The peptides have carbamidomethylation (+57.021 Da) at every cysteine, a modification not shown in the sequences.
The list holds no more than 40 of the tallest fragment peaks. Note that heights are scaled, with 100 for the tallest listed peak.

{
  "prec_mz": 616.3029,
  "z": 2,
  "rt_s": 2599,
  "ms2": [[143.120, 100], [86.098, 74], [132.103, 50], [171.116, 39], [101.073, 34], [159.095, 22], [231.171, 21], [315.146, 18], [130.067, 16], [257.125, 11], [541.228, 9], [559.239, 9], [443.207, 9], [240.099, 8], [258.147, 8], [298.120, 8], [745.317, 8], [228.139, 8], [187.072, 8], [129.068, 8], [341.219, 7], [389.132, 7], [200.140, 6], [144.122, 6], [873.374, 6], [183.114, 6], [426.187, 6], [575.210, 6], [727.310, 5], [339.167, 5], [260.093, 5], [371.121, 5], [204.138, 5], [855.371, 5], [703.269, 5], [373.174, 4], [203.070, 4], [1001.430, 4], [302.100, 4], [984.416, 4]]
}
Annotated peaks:
- y1 +L, 132.103
- y2 +V, 231.171
- b2 +GL, 171.116
- b3 +S, 258.147
- b4 +D, 373.174
- b6 +GE, 559.239
- b7 +W, 745.317
- b8 +Q, 873.374
- b9 +Q, 1001.430
- y3-H2O, 341.219
- b6-H2O, 541.228
- b7-H2O, 727.310
- b8-H2O, 855.371
- b9-NH3, 984.416
- a2, 143.120
- internal GE, 187.072
- internal QQ, 257.125
- internal DGE, 302.100
- internal WQ, 315.146
- internal SDGE, 389.132
- internal WQQ, 443.207
- imm L/I, 86.098
- imm W, 159.095
- a2 iso1, 144.122
Ranked matches:
1. GLSDGEWQQVL - 99%
Modifications: none | Elemental formula: C54H82N14O19 | Theoretical neutral mass: 1230.5881 Da | Mass error: +2.6 ppm | Intensity explained: 77% | Source protein: Myoglobin (MB, P68082) | Protein positions: 2-12 | Precursor neutral mass: 1230.591 Da | Peptide ends: one end was not made by the enzyme | Order not fixed by the main ion series: G1-L2, G5-E6

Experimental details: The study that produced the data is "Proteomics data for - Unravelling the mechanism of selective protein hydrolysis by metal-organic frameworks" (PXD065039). Organism of origin: Bos taurus. The study asks how the zirconium metal-organic framework UiO-66 selectively hydrolyses whole proteins. Purified proteins (bovine cytochrome c and hemoglobin, horse myoglobin) were incubated with UiO-66 and the resulting peptides were analysed by LC-MS/MS and compared with molecular docking to find the cleavage sites. Experimental condition: material: purified myoglobin; treatment: UiO-66 hydrolysis. Digestion protease: trypsin. Which instrument? Q Exactive HF.